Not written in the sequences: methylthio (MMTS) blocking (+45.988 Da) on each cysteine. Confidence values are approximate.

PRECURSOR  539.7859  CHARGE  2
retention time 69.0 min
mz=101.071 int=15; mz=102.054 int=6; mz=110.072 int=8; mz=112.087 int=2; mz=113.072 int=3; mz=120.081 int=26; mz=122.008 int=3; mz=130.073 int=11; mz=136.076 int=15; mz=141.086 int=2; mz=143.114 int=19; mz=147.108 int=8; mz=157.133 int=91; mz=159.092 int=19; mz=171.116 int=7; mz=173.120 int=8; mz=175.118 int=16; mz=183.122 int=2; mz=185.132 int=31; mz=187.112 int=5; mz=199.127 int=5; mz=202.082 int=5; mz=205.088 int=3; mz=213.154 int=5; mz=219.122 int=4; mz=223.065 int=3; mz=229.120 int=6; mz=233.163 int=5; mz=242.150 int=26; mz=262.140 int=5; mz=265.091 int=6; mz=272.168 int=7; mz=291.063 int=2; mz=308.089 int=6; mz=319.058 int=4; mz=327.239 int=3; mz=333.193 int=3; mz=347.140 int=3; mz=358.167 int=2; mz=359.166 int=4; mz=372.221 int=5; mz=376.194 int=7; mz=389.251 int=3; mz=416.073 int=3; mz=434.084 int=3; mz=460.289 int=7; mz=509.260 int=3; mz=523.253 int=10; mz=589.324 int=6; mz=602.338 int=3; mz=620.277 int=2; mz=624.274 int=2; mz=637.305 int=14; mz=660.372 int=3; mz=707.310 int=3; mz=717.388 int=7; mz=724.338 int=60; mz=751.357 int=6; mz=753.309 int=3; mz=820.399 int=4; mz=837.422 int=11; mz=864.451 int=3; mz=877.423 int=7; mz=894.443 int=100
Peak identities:
175.12 → y_1
376.19 → y_3
637.31 → y_5
724.34 → y_6
837.42 → y_7
894.44 → y_8
242.15 → b_3
359.17 → y_3-NH3
620.28 → y_5-NH3
707.31 → y_6-NH3
820.40 → y_7-NH3
877.42 → y_8-NH3
157.13 → a_2
202.08 → internal SN
112.09 → imm. R-NH3
120.08 → imm. F
Interpretation: AIGLSNFNSR
Confidence in the match: 0.99
Elemental formula: C46H75N15O15
Calculated monoisotopic mass: 1077.5567 Da
Cleavages seen: 6 of 9
Stretches of unproven order: A1-I2, N6-F7, N8-S9

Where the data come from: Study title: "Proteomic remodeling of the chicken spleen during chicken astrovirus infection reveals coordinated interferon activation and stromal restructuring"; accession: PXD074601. The sample is from Gallus gallus. Recorded for this sample: strain: specific-pathogen-free White Leghorn; material: spleen; time: 4 days post-infection. For digestion, trypsin was used. Data were collected on Q Exactive.